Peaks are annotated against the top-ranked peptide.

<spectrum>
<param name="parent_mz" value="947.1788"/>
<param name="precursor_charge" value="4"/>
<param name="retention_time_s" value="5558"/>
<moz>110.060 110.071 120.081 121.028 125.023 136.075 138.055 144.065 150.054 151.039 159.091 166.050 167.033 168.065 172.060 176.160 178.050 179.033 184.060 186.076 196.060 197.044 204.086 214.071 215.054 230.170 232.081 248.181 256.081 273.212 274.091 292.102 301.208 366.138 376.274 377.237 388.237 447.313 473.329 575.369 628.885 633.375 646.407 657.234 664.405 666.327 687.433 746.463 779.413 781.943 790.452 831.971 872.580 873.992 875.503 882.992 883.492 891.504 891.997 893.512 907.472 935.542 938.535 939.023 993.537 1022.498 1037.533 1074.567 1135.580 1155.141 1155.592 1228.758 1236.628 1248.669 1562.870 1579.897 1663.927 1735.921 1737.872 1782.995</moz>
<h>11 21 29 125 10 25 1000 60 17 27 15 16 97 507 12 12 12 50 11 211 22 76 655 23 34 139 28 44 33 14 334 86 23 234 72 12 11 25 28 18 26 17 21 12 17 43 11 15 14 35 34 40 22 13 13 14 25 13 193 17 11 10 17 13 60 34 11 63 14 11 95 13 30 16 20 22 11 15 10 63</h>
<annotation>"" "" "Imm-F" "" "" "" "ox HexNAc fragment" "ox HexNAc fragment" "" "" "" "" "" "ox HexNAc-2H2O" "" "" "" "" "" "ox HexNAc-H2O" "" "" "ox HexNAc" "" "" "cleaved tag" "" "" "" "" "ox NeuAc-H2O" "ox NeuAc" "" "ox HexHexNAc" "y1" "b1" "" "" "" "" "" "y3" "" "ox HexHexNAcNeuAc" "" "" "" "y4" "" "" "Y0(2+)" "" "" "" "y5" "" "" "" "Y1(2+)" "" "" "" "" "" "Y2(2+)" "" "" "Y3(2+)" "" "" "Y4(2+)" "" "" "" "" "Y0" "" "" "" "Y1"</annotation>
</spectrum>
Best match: [+229.1629]-FN[+2204.7724]LTEIQEK[+229.1629] isolated at M+1
Certainty: very likely
Modified residues: a TMT 6/10/11-plex tag on the N-terminus, an N-glycan of composition HexNAc4Hex5NeuAc2 on N2 and a TMT 6/10/11-plex tag on K9; Chemical formula: C150[13C]8H256N20[15N]2O82; Calculated mass: 3783.6747 Da

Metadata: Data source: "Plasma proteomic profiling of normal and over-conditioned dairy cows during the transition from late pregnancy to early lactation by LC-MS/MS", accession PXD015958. Source species: Bos taurus. Conditions of this sample: strain: Holstein; material: blood plasma. Enzyme used for proteolysis: trypsin. Measurements were performed with Q Exactive Plus as the instrument.